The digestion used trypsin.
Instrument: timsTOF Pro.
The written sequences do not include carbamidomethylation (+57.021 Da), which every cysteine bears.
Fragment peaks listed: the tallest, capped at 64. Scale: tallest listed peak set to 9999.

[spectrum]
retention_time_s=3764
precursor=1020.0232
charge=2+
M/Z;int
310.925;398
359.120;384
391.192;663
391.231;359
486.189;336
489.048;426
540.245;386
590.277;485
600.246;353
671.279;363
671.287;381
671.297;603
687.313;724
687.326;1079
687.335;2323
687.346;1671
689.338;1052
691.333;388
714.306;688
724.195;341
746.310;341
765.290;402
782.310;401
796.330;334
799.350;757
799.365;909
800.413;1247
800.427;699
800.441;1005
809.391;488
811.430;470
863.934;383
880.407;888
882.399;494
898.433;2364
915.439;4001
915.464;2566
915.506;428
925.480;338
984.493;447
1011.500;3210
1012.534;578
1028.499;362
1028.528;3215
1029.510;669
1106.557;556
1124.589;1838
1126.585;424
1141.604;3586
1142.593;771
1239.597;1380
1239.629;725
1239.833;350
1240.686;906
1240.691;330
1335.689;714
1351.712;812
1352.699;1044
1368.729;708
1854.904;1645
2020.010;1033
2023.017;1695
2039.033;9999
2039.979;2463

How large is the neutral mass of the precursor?
By the relation M = (m/z − 1.00728) × 2, M is 2038.032 Da.

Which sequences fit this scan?
1. AIENDQQVLIDLPAQSER [high, 99%]

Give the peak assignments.
  391.192 y3
  687.346 y6
  800.427 y7
  915.464 y8
  1028.528 y9
  1141.604 y10
  1240.691 y11
  1368.729 y12
  1854.904 y16
  984.493 y17++
  671.297 b6
  799.365 b7
  898.433 b8
  1011.500 b9
  1124.589 b10
  1239.629 b11
  1352.699 b12
  1351.712 y12-NH3
  880.407 b8-H2O
  1335.689 b12-NH3
  2039.033 precursor
  359.120 int END
  486.189 int NDQQ

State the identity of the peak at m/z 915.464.
Assignment for m/z 915.464: y8, i.e. the last 8 residues (DLPAQSER), charge 1+.